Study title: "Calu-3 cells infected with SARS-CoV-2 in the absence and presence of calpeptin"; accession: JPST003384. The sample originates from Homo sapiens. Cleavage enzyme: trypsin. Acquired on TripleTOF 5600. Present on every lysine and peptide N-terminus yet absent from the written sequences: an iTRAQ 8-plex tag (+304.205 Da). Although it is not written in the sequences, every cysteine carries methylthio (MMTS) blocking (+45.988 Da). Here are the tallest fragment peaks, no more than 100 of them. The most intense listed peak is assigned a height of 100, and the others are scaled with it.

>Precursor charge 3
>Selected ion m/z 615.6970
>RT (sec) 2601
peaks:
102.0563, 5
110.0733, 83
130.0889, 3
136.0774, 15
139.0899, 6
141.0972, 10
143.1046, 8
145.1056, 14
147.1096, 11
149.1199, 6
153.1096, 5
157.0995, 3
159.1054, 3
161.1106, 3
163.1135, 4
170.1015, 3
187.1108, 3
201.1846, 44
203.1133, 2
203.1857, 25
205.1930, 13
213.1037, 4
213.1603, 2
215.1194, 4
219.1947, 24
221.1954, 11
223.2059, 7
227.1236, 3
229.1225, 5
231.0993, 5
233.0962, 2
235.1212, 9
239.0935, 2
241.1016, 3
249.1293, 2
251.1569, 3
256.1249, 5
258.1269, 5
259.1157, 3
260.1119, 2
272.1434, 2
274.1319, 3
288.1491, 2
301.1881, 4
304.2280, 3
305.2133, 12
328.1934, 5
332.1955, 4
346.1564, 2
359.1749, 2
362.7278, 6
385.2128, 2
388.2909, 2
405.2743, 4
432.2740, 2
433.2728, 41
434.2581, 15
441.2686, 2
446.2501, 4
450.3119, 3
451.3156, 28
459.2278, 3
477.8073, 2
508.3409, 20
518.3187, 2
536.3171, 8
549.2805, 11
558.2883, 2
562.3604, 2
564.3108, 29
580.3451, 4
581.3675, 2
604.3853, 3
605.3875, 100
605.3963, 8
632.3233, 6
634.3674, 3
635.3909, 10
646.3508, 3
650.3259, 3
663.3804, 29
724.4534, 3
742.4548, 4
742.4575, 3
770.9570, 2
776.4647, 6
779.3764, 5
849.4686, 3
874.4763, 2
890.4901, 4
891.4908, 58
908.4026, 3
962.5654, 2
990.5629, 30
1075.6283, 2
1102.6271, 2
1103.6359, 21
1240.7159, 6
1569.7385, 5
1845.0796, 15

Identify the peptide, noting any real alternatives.
QMVIDVLHPGK (almost certain, 99%)

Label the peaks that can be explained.
y1 (451.3156); y2 (508.3409); y3 (605.3963); y4 (742.4548); y6^2 (477.8073); b1 (433.2728); b2 (564.3108); b3 (663.3804); b4 (776.4647); b5 (891.4908); b6 (990.5629); b7 (1103.6359); b8 (1240.7159); b3-17 (646.3508); b5-17 (874.4763); a1 (405.2743); a2 (536.3171); a3 (635.3909); a6 (962.5654); internal-VI (213.1603); internal-HP (235.1212); internal-IDVL (441.2686); internal-MVID (459.2278); imm(H) (110.0733); tag ion (305.2133)

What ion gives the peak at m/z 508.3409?
For m/z 508.3409, the assignment is y2: the last 2 residues (GK), charge 1+.

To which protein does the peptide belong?
Small ribosomal subunit protein eS24 (RPS24, P62847), residues 22 to 32.

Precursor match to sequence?
The calculated m/z comes out at 615.7007, for an error of -6.1 ppm.

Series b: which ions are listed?
b1, b2, b3, b4, b5, b6, b7 and b8.